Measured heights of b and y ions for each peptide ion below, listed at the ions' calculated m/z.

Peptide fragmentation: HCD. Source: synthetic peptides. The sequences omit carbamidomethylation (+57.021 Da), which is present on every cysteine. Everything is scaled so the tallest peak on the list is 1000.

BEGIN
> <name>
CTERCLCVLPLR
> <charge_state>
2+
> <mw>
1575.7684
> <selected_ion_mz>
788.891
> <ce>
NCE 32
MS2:
175.119 1000 (y1) / 1192.527 386 (b9) / 385.256 384 (y3) / 593.831 373 (y9++) /
498.340 232 (y4) / 1030.554 211 (y8) / 1402.664 203 (b11) / 490.691 171 (b7++) /
1079.443 155 (b8) / 547.229 100 (b4) / 870.523 98 (y7) / 597.408 86 (y5) /
658.352 77 (y10++) / 262.086 57 (b2) / 820.344 56 (b6) / 540.225 55 (b8++)
END

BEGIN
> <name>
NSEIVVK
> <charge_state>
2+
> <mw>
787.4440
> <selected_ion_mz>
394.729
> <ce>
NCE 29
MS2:
147.113 1000 (y1) / 246.181 713 (y2) / 458.334 681 (y4) / 345.250 593 (y3) /
587.376 282 (y5) / 202.082 185 (b2) / 331.125 90 (b3) / 444.209 32 (b4) /
229.670 14 (y4++) / 543.277 13 (b5)
END

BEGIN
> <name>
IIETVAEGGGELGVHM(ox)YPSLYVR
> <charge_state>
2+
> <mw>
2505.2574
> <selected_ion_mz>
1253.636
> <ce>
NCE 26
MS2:
1181.577 1000 (y9) / 734.420 874 (y6) / 975.973 828 (y18++) / 1750.858 808 (y16) /
1337.667 777 (y11) / 1140.552 763 (y21++) / 897.483 609 (y7) / 1462.754 571 (b15) /
1772.852 553 (b17) / 1450.751 538 (y12) / 1950.938 511 (y18) / 1056.521 466 (b11) /
1044.518 412 (y8) / 1076.031 411 (y20++) / 175.119 399 (y1) / 457.266 334 (b4) /
875.933 288 (y16++) / 1169.605 288 (b12) / 227.175 218 (b2) / 556.334 202 (b5)
END

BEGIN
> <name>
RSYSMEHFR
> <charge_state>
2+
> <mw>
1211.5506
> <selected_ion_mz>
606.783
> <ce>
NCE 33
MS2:
175.119 1000 (y1) / 754.319 887 (b6) / 1056.457 751 (y8) / 446.193 556 (b7++) /
459.246 554 (y3) / 891.378 393 (b7) / 969.425 299 (y7) / 1038.446 255 (b8) /
519.727 217 (b8++) / 806.361 195 (y6) / 322.187 151 (y2) / 528.732 111 (y8++) /
403.684 79 (y6++)
END

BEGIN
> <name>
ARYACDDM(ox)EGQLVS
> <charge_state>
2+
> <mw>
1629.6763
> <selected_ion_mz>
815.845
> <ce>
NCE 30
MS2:
1313.489 1000 (b11) / 657.248 997 (b11++) / 713.790 862 (b12++) / 564.708 582 (b9++) /
593.219 422 (b10++) / 852.331 413 (b7) / 1426.573 402 (b12) / 999.366 373 (b8) /
500.187 371 (b8++) / 1185.430 342 (b10) / 1128.408 309 (b9) / 462.246 287 (b4) /
205.118 281 (y2) / 622.277 232 (b5) / 737.304 227 (b6) / 228.146 206 (b2) /
426.669 73 (b7++) / 318.202 58 (y3) / 391.209 55 (b3)
END

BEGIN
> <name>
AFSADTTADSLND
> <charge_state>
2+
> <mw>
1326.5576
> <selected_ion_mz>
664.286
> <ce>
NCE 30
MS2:
248.088 1000 (y2) / 219.113 361 (b2) / 967.400 197 (b10) / 880.368 185 (b9) /
134.045 182 (y1) / 306.145 167 (b3) / 593.257 119 (b6) / 492.209 118 (b5) /
361.172 88 (y3) / 694.304 87 (b7) / 765.341 87 (b8) / 735.316 55 (y7) /
448.204 53 (y4) / 377.182 47 (b4)
END

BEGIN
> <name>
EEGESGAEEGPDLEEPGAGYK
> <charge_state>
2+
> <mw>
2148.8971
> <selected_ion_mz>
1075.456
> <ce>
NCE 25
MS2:
592.309 1000 (y6) / 1232.579 491 (y12) / 1175.558 235 (y11) / 721.352 226 (y7) /
1361.622 205 (y13) / 367.198 176 (y3) / 918.332 151 (b9) / 660.247 150 (b7) /
1490.665 147 (y14) / 850.394 144 (y8) / 789.290 125 (b8) / 963.478 85 (y9) /
1558.603 84 (b15) / 946.413 79 (y19++) / 445.157 73 (b4) / 1618.723 70 (y16) /
975.354 62 (b10) / 259.092 62 (b2) / 853.381 57 (y17++) / 1705.755 52 (y17) /
532.189 49 (b5) / 316.114 47 (b3) / 147.113 47 (y1) / 1561.702 43 (y15) /
1300.518 42 (b13) / 495.256 40 (y5) / 438.235 39 (y4) / 1429.560 36 (b14) /
589.210 34 (b6) / 310.176 32 (y2) / 1187.433 24 (b12) / 1078.505 16 (y10) /
917.903 12 (y18++) / 809.865 11 (y16++) / 745.836 9 (y14++) / 616.793 7 (y12++) /
681.315 7 (y13++) / 781.354 7 (y15++) / 1783.714 7 (b18) / 588.283 6 (y11++)
END

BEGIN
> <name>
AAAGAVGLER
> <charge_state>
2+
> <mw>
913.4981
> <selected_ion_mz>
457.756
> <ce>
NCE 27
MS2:
474.267 1000 (y4) / 701.394 830 (y7) / 772.431 786 (y8) / 143.081 740 (b2) /
573.336 663 (y5) / 271.140 239 (b4) / 644.373 237 (y6) / 342.177 202 (b5) /
214.119 170 (b3) / 386.719 89 (y8++) / 175.119 78 (y1) / 417.246 69 (y3) /
304.162 50 (y2) / 441.246 48 (b6) / 287.171 46 (y5++) / 843.468 40 (y9) /
322.690 36 (y6++) / 422.238 27 (y9++) / 351.201 22 (y7++) / 498.267 5 (b7) /
611.351 2 (b8)
END

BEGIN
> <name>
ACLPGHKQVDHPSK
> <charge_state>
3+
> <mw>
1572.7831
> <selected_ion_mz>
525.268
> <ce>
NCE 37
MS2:
232.075 1000 (b2) / 331.198 985 (y3) / 615.323 788 (y11++) / 938.505 260 (y8) /
234.145 256 (y2) / 538.286 253 (y9++) / 468.257 240 (y4) / 292.145 221 (y5++) /
671.865 174 (y12++) / 810.410 171 (y7) / 147.113 151 (y1) / 682.352 119 (y6) /
566.797 116 (y10++) / 1132.586 82 (y10) / 583.283 73 (y5) / 1229.639 48 (y11) /
751.880 35 (y13++) / 345.159 26 (b3) / 469.756 24 (y8++)
END

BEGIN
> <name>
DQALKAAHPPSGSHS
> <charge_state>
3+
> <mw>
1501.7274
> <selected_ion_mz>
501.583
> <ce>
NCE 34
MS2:
334.654 1000 (y7++) / 668.300 673 (y7) / 244.093 501 (b2) / 571.247 493 (y6) /
315.130 320 (b3) / 835.442 320 (b8) / 630.328 251 (y13++) / 538.268 188 (y11++) /
630.820 185 (b13++) / 474.220 143 (y10++) / 286.127 138 (y6++) / 594.810 124 (y12++) /
418.225 110 (b8++) / 698.383 102 (b7) / 243.109 100 (y2) / 106.050 68 (y1) /
627.346 63 (b6) / 428.214 63 (b4) / 805.359 53 (y8) / 947.433 41 (y10) /
403.183 39 (y8++) / 876.396 27 (y9) / 387.162 27 (y4) / 587.304 22 (b12++) /
330.141 19 (y3) / 438.702 18 (y9++) / 556.309 13 (b5) / 466.751 12 (b9++) /
1075.528 12 (y11)
END

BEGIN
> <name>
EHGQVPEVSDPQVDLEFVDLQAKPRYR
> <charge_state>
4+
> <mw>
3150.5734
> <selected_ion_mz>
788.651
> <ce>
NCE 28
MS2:
551.257 1000 (b5) / 875.468 946 (y14++) / 1037.558 838 (y17++) / 692.041 810 (y17+++) /
925.002 702 (y15++) / 817.954 477 (y13++) / 761.412 415 (y12++) / 777.353 412 (b7) /
696.891 344 (y11++) / 516.309 292 (y8++) / 1078.480 290 (b10) / 452.189 228 (b4) /
989.031 194 (y16++) / 1138.587 166 (y19++) / 267.109 131 (b2) / 623.357 100 (y10++) /
759.347 100 (b14++) / 1031.611 91 (y8) / 175.119 83 (y1) / 438.714 76 (b8++) /
1095.071 73 (y18++) / 389.180 72 (b7++) / 573.823 70 (y9++) / 324.659 55 (b6++) /
963.453 55 (b9) / 652.299 55 (b12++) / 867.782 51 (y22+++) / 591.336 46 (y4) /
324.130 42 (b3) / 482.230 40 (b9++) / 588.270 36 (b11++) / 1188.121 35 (y20++) /
1303.591 29 (b12) / 648.310 26 (b6) / 701.833 22 (b13++) / 539.744 22 (b10++) /
730.383 19 (y18+++) / 918.527 19 (y7) / 338.182 16 (y2) / 1146.638 14 (y9) /
617.004 13 (y15+++) / 790.468 13 (y6) / 1252.643 13 (y21++) / 719.431 13 (y5) /
659.690 10 (y16+++) / 1301.169 9 (y22++) / 1175.533 8 (b11) / 962.498 8 (y25+++) /
395.738 7 (y6++)
END

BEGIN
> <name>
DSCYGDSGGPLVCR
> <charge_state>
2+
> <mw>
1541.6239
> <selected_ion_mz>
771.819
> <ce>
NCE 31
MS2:
1017.478 1000 (y10) / 845.430 584 (y8) / 335.150 432 (y2) / 1180.542 417 (y11) /
758.398 333 (y7) / 960.457 302 (y9) / 363.097 252 (b3) / 701.376 226 (y6) /
644.355 189 (y5) / 434.218 155 (y3) / 175.119 94 (y1) / 583.182 60 (b5) /
203.066 25 (b2) / 590.774 21 (y11++) / 1340.572 21 (y12) / 526.160 19 (b4)
END

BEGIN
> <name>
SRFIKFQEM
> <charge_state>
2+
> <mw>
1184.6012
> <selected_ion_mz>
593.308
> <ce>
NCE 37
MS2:
504.293 1000 (b4) / 632.388 787 (b5) / 150.058 349 (y1) / 391.209 251 (b3) /
390.232 192 (b6++) / 779.456 190 (b6) / 244.140 186 (b2) / 907.515 166 (b7) /
682.323 52 (y5) / 518.782 50 (b8++) / 279.101 32 (y2) / 454.261 32 (b7++) /
1036.557 27 (b8)
END

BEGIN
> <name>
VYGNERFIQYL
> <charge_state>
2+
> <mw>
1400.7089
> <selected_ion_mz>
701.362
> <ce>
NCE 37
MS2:
1139.584 1000 (y9) / 1107.558 533 (b9) / 979.500 336 (b8) / 132.102 306 (y1) /
295.165 303 (y2) / 1302.648 206 (y10) / 263.139 205 (b2) / 866.416 194 (b7) /
719.347 139 (b6)
END